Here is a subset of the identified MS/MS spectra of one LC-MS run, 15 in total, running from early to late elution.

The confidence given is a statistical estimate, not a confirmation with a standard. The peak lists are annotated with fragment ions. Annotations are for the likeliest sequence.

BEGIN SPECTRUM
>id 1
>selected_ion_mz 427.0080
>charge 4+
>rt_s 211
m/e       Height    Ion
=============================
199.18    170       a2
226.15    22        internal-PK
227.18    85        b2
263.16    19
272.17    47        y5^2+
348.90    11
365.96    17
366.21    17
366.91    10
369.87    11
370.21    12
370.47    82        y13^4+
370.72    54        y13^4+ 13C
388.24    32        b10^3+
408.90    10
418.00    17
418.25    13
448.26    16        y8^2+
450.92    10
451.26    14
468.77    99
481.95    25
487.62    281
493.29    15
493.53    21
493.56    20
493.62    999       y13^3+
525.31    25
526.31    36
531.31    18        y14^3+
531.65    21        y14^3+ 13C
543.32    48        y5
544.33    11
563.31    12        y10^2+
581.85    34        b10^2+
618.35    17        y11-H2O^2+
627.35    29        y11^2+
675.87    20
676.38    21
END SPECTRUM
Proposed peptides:
1. LLPKKTESHKPGKNK - very likely

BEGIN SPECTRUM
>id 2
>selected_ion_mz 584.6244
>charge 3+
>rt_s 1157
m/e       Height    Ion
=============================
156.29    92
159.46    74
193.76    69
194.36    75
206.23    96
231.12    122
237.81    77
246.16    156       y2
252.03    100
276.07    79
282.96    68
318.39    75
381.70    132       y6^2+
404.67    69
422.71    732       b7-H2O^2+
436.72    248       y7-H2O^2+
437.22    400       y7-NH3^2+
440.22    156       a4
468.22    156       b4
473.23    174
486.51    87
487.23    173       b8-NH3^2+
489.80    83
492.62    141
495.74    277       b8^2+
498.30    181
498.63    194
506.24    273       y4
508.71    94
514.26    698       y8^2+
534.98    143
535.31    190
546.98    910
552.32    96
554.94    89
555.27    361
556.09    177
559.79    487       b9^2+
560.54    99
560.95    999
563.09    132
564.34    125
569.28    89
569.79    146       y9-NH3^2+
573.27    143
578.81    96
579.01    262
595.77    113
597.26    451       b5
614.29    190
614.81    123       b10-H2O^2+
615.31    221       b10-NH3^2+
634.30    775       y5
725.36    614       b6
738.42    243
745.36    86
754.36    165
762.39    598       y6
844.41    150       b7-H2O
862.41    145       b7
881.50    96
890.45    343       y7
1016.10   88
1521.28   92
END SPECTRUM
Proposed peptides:
1. (-17.03)-QAREEKHQKQMERA - near certain

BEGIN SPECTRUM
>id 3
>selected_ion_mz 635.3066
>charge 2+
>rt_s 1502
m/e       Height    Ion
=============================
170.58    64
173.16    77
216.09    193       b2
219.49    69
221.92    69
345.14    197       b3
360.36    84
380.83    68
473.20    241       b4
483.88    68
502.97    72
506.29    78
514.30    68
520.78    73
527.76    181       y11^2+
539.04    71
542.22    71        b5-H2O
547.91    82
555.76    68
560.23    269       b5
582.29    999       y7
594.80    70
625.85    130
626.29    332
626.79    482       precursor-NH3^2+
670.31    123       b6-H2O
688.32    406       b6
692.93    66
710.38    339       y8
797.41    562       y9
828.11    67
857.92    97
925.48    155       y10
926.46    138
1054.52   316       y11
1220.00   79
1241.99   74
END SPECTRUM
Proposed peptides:
1. SQEQSKPPGPSGA - very likely

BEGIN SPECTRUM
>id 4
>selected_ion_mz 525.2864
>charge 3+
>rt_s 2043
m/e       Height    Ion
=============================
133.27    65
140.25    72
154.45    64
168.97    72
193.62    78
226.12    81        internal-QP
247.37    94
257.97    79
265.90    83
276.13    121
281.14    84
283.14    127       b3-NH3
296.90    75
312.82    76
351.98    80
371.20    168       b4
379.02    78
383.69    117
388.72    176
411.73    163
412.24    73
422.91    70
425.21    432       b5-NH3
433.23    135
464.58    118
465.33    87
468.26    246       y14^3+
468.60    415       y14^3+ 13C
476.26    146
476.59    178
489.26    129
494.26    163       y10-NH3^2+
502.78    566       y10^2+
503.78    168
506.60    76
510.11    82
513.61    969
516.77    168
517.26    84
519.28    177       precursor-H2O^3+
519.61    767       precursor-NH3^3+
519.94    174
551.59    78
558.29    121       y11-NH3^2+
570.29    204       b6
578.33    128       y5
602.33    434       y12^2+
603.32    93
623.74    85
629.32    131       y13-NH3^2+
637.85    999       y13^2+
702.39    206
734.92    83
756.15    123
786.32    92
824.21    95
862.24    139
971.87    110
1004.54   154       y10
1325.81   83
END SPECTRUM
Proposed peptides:
1. GNKAAQPGSGKGKVQF - very likely

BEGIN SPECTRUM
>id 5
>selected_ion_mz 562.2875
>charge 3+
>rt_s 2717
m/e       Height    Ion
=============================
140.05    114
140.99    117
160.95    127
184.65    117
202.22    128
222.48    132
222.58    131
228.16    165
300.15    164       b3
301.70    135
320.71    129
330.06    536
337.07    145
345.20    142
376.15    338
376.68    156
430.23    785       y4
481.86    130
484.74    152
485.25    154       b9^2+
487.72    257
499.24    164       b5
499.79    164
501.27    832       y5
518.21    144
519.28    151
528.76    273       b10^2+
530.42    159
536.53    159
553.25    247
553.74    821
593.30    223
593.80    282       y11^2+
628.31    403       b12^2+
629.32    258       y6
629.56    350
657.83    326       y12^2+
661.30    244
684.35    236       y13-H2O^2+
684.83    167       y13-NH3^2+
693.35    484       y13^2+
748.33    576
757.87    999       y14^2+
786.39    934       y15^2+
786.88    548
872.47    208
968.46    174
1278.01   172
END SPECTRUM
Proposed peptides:
1. LGEAQKLNDSQAPKAD - near certain

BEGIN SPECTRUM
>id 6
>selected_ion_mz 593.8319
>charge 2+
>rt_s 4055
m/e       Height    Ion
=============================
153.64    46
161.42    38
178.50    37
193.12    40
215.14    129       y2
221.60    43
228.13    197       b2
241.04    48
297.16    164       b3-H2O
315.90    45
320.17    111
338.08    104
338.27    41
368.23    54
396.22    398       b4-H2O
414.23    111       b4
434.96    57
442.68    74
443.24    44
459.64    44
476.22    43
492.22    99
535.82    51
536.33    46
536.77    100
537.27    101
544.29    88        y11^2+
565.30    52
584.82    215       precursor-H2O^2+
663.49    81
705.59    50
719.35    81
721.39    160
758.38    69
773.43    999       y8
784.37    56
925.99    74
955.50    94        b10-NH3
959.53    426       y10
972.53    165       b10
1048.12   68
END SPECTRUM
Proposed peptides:
1. VQSVPGAHPVPV - very likely

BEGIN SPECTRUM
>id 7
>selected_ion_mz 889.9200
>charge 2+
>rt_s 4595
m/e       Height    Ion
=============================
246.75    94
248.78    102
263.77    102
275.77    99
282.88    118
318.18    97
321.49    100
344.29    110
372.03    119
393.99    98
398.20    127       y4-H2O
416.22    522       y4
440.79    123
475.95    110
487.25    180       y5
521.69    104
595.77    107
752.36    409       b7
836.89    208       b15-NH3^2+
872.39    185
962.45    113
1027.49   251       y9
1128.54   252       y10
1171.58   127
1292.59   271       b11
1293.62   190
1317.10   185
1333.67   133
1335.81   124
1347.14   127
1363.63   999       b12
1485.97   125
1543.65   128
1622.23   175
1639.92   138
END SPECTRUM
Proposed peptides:
1. SSGYQKTPQEWAPQTA - very likely

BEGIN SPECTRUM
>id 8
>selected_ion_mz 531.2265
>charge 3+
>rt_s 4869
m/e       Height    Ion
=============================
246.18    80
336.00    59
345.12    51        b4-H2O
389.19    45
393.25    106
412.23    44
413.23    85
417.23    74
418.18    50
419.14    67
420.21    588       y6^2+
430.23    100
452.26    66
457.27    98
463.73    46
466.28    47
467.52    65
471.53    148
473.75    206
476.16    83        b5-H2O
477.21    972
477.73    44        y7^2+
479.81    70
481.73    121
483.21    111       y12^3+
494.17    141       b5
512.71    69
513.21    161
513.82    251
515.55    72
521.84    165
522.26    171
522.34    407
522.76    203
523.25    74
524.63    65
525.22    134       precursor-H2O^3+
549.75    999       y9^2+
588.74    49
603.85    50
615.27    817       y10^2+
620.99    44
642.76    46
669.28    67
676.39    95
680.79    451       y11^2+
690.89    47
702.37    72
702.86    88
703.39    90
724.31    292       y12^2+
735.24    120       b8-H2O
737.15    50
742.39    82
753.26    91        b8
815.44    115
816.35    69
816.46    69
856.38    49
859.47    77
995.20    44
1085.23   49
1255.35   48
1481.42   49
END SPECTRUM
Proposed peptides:
1. SGSMMGSDMRTERF - very likely

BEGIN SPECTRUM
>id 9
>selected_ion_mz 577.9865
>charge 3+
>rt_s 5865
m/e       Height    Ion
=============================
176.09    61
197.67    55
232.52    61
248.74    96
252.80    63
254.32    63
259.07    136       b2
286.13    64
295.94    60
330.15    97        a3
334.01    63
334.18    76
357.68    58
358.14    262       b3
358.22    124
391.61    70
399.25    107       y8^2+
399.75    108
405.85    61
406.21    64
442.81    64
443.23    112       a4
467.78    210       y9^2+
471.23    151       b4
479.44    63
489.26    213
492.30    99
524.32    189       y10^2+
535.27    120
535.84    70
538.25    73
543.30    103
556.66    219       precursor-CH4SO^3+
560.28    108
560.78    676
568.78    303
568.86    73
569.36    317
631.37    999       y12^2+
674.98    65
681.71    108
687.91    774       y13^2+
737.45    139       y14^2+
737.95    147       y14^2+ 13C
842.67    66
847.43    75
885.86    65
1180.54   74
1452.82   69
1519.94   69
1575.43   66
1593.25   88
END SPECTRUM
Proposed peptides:
1. (-17.03)-QM(+15.99)VIDVLHPGKATVPK - very likely

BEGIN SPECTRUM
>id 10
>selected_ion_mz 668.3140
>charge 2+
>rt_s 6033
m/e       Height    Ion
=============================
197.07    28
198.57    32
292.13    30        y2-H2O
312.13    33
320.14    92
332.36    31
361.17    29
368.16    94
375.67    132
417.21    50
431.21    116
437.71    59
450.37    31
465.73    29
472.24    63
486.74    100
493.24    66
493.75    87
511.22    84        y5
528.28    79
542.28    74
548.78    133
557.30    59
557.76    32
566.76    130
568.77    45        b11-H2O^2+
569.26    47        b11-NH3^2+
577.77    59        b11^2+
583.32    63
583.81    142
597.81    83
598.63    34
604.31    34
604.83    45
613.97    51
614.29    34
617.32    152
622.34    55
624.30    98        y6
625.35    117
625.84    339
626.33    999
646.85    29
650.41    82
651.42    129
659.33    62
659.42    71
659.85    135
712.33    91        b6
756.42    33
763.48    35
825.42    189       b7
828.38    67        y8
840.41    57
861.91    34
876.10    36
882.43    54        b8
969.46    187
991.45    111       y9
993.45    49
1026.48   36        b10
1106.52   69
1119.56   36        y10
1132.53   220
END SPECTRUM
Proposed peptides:
1. TDKYGFLGGSQY - near certain

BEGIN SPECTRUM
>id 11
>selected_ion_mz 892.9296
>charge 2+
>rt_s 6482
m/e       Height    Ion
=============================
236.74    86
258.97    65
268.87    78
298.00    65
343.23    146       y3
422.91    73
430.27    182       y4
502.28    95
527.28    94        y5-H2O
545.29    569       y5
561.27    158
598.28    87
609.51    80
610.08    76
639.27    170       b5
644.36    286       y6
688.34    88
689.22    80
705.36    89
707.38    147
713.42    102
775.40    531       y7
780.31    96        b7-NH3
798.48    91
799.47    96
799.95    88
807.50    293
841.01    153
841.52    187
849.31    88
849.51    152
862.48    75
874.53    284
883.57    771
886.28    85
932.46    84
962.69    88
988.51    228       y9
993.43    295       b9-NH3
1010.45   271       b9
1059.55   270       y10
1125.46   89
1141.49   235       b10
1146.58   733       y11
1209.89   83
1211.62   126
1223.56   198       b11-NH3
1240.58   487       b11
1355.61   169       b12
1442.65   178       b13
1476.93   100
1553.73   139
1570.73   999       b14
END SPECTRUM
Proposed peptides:
1. VFDNYSANVMVDSKPV - near certain

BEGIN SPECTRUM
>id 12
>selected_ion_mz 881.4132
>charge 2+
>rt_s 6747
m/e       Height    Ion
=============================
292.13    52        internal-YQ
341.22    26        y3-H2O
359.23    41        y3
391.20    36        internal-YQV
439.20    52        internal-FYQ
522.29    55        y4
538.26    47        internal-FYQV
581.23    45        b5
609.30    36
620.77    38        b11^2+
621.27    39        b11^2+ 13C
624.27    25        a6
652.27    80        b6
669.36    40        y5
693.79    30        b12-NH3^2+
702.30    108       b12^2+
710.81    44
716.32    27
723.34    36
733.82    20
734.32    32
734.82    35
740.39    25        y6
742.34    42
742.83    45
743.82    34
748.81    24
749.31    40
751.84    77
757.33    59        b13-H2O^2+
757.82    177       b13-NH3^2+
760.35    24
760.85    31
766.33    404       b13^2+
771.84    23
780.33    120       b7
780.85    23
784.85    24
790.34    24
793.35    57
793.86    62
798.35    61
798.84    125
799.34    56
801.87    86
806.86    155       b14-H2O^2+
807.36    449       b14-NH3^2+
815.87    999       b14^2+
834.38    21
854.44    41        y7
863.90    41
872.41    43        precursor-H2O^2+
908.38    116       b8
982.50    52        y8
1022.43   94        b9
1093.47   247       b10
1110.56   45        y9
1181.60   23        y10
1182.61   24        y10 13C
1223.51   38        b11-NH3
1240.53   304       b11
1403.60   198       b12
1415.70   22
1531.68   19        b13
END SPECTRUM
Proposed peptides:
1. AQHDEAQQNAFYQVL - near certain

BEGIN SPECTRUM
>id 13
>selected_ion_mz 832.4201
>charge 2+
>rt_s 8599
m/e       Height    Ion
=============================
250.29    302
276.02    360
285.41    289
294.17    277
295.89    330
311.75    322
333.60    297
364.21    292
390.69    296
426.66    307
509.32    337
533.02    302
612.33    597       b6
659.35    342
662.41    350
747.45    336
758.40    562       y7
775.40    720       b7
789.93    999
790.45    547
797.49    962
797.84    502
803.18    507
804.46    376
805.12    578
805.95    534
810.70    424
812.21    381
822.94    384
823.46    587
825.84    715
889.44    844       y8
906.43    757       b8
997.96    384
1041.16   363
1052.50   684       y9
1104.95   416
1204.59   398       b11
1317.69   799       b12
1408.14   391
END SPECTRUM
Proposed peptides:
1. LIQAGEYMGQLLEQA - very likely

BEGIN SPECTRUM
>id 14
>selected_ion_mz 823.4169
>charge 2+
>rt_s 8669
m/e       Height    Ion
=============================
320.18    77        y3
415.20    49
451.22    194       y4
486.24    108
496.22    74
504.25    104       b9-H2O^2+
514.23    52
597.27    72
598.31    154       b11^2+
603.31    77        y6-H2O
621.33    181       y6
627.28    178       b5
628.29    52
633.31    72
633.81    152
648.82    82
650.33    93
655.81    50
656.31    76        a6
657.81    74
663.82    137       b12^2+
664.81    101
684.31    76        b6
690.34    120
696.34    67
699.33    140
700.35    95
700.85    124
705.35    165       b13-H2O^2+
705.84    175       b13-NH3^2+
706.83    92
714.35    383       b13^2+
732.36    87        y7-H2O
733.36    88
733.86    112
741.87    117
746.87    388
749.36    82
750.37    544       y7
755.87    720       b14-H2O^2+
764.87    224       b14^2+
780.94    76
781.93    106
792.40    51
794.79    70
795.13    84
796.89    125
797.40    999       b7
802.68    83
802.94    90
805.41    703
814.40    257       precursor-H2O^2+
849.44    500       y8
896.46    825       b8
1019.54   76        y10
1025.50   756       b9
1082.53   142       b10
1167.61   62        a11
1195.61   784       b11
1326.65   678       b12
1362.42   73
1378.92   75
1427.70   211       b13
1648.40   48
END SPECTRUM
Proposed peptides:
1. IHDNFGIVEGLMTTV - near certain

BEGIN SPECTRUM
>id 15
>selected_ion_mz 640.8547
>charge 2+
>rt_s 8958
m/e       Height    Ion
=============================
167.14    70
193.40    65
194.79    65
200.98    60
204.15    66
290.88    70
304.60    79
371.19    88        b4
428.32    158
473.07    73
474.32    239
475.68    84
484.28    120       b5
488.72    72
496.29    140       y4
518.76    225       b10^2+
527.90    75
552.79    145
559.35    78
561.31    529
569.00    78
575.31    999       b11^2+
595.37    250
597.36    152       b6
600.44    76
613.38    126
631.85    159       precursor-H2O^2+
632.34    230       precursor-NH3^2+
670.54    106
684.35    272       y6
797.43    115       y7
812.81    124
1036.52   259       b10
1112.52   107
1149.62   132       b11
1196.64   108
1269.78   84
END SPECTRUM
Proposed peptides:
1. DLAAILGMHNLI - near certain

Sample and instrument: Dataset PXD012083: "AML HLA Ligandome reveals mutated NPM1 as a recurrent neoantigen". The sample is from Homo sapiens. The study profiles HLA class I and class II (HLA-DR) ligandomes of primary acute myeloid leukemia tumor samples and two AML cell lines to look for endogenous neoantigens from recurrent shared mutations such as NPM1. Thirteen patient PBMC samples were each measured three times with complementary acquisition methods on an Orbitrap Elite, and the cell lines were measured on a Fusion Lumos. Recorded for this sample: material: peripheral blood mononuclear cells; clinical group: acute myeloid leukemia; extract: HLA-bound peptides (immunoprecipitation). No digest: the peptides were measured without adding a protease. The fragments were produced by CID.